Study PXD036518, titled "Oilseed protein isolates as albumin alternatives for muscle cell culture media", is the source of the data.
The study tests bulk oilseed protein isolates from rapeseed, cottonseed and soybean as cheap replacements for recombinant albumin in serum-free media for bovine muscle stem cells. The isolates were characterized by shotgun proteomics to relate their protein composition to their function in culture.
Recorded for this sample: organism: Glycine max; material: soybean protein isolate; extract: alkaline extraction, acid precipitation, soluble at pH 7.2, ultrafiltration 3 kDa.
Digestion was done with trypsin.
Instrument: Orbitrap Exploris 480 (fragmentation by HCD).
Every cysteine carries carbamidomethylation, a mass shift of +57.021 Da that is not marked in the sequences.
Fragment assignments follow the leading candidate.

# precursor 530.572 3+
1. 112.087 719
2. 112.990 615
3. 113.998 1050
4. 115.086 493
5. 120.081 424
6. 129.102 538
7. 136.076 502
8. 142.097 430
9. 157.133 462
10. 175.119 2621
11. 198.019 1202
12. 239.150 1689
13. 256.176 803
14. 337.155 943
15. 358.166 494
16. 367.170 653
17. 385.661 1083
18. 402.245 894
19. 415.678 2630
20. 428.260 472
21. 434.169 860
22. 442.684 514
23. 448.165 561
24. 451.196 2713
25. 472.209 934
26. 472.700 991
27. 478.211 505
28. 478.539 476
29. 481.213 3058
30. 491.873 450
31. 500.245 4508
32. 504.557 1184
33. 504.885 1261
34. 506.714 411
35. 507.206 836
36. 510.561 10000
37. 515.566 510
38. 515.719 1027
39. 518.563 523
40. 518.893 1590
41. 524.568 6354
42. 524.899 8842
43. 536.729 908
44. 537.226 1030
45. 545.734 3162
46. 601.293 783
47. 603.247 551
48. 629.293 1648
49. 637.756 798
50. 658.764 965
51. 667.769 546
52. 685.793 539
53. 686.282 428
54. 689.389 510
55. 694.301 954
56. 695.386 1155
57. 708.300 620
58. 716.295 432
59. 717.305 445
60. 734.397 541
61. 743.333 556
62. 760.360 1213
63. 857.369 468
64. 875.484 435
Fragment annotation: no assignments
Likeliest peptide: none found
Measured neutral mass: 1588.694 Da